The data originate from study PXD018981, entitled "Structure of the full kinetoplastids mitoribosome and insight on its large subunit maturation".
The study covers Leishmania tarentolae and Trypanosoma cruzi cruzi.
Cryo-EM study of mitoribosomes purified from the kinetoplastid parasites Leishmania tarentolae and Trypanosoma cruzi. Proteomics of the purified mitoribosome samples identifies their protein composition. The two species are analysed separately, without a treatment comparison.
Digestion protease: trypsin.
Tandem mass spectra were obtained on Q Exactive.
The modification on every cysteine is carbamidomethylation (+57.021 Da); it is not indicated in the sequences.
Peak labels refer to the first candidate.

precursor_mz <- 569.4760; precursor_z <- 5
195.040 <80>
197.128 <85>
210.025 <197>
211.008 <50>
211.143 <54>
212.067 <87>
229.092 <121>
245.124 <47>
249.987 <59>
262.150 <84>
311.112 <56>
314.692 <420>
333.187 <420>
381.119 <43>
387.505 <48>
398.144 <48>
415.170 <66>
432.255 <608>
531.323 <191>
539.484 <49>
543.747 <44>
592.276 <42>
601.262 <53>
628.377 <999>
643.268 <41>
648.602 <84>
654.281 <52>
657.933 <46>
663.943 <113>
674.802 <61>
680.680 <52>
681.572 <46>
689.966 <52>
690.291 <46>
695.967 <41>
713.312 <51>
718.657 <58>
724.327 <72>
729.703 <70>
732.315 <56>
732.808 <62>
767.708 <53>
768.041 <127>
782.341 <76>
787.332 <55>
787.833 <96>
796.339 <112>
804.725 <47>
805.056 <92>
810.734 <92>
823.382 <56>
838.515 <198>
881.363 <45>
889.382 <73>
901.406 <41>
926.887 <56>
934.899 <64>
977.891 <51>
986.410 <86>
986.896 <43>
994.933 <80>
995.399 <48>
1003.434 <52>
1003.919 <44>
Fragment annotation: 197.13 = int. PV; 211.14 = int. PL; 212.07 = b2-17; 229.09 = b2; 245.12 = y2-17; 262.15 = y2; 314.69 = y6^2+; 333.19 = y3; 398.14 = b3-17; 415.17 = b3; 432.26 = y4; 531.32 = y5; 628.38 = y6; 767.71 = y20^3+; 768.04 = y20^3+ M+1; 838.52 = y8; 934.90 = b15^2+; 1003.43 = b16^2+
Best candidate: NNWQDFSGRKEFDEDHPLPVVASR (0.90)
Formula: C125H183N37O40
Bonds covered: 10 of 23
Measured neutral mass: 2842.344 Da